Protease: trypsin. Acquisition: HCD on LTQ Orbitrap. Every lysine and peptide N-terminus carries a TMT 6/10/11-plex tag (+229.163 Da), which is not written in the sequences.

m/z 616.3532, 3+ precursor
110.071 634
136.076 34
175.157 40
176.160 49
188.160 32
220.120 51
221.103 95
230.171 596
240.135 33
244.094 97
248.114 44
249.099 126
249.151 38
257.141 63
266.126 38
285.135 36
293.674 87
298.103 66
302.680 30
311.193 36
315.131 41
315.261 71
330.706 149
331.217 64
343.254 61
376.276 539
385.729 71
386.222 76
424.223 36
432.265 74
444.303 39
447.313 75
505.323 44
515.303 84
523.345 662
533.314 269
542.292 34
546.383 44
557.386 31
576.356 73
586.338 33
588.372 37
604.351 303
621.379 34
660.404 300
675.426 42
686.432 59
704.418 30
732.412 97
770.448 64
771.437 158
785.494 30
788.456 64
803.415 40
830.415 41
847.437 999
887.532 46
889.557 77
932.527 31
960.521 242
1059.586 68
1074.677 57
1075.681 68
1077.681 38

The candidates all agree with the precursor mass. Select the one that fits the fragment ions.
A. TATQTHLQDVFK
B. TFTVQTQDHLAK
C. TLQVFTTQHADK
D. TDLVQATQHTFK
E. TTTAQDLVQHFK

Best fit: E
The b and y ion matches total 4 for A, 3 for B, 3 for C, 3 for D and 14 for E.

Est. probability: 99%
Assignments: 110.071 -> immonium H; 230.171 -> whole tag; 244.094 -> internal-QD; 257.141 -> internal-HF-CO; 266.126 -> internal-QH; 285.135 -> internal-HF; 315.131 -> internal-AQD; 330.706 -> y3++; 331.217 -> b1; 376.276 -> y1; 386.222 -> y4-NH3++; 432.265 -> b2; 505.323 -> a3; 515.303 -> b3-H2O; 523.345 -> y2; 533.314 -> b3; 576.356 -> a4; 586.338 -> b4-H2O; 604.351 -> b4; 660.404 -> y3; 704.418 -> a5; 732.412 -> b5; 770.448 -> y4-H2O; 771.437 -> y4-NH3; 788.456 -> y4; 830.415 -> b6-NH3; 847.437 -> b6; 887.532 -> y5; 932.527 -> a7; 960.521 -> b7; 1059.586 -> b8
Looks chimeric with: ITLEVAK (2+, m/z 616.41): 444.303 -> b2; 447.313 -> y2; 546.383 -> y3; 557.386 -> b3; 675.426 -> y4; 686.432 -> b4; 785.494 -> b5; 889.557 -> y6